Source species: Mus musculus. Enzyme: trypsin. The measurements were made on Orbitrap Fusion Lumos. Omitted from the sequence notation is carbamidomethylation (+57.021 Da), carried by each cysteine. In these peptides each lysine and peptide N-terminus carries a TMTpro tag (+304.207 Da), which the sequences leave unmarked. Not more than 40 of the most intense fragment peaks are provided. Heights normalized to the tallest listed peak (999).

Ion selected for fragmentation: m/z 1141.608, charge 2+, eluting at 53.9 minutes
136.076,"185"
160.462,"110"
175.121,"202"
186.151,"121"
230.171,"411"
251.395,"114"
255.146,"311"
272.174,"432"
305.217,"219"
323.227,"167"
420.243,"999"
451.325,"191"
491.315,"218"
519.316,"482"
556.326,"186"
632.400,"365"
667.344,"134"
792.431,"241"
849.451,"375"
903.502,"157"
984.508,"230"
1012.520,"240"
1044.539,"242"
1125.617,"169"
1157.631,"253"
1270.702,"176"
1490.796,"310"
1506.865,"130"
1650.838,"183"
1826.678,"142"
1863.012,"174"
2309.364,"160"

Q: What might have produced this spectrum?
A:
1) DVLCGYLLCTNIGNIPR | 0.99

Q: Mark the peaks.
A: 420.243 -> b1, 519.316 -> b2, 272.174 -> y2, 849.451 -> b5, 632.400 -> b3, 255.146 -> y2-NH3, 1490.796 -> y13, 1157.631 -> y10, 1044.539 -> y9, 792.431 -> b4, 1012.520 -> b6, 305.217 -> cleaved tag, 491.315 -> a2, 175.121 -> y1, 556.326 -> y5, 136.076 -> imm. Y, 1650.838 -> y14, 1270.702 -> y11, 1125.617 -> b7

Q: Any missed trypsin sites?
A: No missed cleavages.

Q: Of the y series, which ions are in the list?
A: y1, y2, y5, y9, y10, y11, y13 and y14.